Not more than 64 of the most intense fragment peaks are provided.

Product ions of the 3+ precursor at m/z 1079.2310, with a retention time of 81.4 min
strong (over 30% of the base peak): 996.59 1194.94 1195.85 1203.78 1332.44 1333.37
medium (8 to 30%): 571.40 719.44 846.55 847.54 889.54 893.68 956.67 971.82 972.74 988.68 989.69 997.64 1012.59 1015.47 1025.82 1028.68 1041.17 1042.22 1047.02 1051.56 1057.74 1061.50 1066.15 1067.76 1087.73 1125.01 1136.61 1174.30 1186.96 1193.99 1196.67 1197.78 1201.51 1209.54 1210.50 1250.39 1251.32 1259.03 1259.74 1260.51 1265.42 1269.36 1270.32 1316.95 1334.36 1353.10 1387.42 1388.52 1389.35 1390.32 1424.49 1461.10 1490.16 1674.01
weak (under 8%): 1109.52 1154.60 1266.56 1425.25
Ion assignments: [(719.44, "y7"), (889.54, "y9"), (988.68, "y10"), (1087.73, "y11"), (893.68, "y19^2"), (1042.22, "y22^2"), (846.55, "b7"), (996.59, "b19^2"), (1025.82, "b20^2"), (1125.01, "b22^2"), (1174.30, "b23^2"), (1136.61, "b10-NH3"), (1066.15, "b21-H2O^2"), (1250.39, "b25-H2O^2"), (847.54, "b7 iso1")]
Best candidate: QGLYDRLPPLPVTPGMEGAGVVVAVGEGVSDR
Conf.: probable
Not ruled out: none close
Molecular formula: C142H231N39O45S | Matched intensity: 22% | Backbone bonds with an ion: 9 of 31 | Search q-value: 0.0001 | Protein: Synaptic vesicle membrane protein VAT-1 homolog (Vat1, Q3MIE4) | Protein positions: 108-139 | Taxon: Rattus norvegicus | Neutral mass: 3234.671 Da

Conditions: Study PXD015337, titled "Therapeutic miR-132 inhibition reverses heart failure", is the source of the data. Source species: Rattus norvegicus. Sample conditions: material: neonatal rat cardiomyocytes, membrane protein fraction. The sample was digested using trypsin. Mass spectrometer used: Orbitrap Fusion Lumos. Expect fragment mass errors of up to 0.5 m/z.